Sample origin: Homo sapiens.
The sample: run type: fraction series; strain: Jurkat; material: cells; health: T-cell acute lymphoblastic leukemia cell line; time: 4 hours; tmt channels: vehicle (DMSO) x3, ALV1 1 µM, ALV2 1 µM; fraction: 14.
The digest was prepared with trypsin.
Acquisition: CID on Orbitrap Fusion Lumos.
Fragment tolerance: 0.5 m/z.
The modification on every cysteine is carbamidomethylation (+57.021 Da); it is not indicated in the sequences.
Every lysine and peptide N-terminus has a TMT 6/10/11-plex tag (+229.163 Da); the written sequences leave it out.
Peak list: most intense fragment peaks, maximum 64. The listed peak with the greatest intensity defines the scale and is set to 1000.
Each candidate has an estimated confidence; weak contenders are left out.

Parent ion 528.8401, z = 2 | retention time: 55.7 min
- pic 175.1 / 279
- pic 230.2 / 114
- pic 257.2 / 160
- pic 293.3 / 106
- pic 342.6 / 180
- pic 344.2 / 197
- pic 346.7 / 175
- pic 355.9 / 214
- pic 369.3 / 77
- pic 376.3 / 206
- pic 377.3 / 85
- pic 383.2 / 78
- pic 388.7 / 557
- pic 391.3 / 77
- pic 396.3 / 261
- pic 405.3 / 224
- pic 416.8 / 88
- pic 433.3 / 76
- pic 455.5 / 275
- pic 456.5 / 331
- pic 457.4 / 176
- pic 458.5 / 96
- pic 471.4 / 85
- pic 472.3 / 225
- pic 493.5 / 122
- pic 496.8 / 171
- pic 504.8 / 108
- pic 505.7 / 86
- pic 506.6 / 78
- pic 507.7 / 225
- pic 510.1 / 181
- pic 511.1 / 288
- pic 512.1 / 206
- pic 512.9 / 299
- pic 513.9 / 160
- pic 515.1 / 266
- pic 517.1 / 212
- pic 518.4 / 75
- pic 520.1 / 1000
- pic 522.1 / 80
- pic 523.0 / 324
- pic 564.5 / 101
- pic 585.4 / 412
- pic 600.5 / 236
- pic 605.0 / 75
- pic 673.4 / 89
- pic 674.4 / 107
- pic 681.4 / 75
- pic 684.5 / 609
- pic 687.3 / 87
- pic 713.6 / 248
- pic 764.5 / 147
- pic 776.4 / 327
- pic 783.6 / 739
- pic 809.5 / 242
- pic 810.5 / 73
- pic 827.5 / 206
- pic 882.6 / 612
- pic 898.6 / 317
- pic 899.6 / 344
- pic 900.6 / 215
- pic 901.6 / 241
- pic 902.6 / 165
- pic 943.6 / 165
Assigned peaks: [(175.1, "y1 +R"), (472.3, "y4 +VVV"), (600.5, "y5 +Q"), (713.6, "y6 +I"), (344.2, "b1 +N"), (457.4, "b2 +I"), (585.4, "b3 +Q"), (684.5, "b4 +V"), (783.6, "b5 +V"), (882.6, "b6 +V"), (257.2, "y2-NH3"), (520.1, "parent-H2O++")]
Putative peptide: NIQVVVR (prob. 99%)
Calculated monoisotopic mass: 1055.6654 Da
Precursor error: +0.2 ppm
Bond coverage: 6 of 6
Protein: Kinesin-like protein KIF11 (KIF11, P52732)
Protein positions: 18-24
Species: Homo sapiens